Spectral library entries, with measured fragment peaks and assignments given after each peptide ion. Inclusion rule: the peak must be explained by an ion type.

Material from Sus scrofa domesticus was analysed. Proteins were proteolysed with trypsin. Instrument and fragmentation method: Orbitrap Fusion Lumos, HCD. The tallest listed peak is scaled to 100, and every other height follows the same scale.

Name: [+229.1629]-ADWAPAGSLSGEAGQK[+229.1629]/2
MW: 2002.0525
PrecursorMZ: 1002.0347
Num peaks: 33
141.1020 2 internal AP-CO
159.0914 2 W immonium
169.0969 4 internal AP
226.1182 5 internal PAG
230.1698 56 intact tag
240.1339 2 internal APA
273.2120 9 a1
301.2070 10 b1
313.1501 5 internal PAGS
376.2755 16 y1
416.2340 100 b2
487.3073 3 y2-NH3
504.3340 5 y2
561.3559 12 y3
574.3185 19 a3
602.3134 31 b3
632.3923 10 y4
645.3552 8 a4
655.3394 2 b4-H2O
673.3500 19 b4
761.4348 3 y5
770.4041 2 b5
818.4557 7 y6
898.4600 3 b7
905.4873 7 y7
957.4966 2 a8
967.4814 2 b8-H2O
985.4922 3 b8
1018.5696 3 y8
1105.6045 2 y9
1162.6223 4 y10
1233.6620 2 y11
1330.7129 6 y12
Reliability: high

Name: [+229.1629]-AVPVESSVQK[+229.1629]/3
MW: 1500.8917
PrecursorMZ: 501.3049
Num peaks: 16
230.1697 86 intact tag
273.2120 6 a1
301.2068 28 b1
372.2806 11 a2
376.2754 51 y1
400.2753 100 b2
486.3236 6 y2-H2O
487.3075 19 y2-NH3
497.3279 7 b3
504.3341 39 y2
568.4015 11 a4
596.3964 32 b4
603.4021 9 y3
725.4387 10 b5
794.4591 5 b6-H2O
881.4907 5 b7-H2O
Reliability: high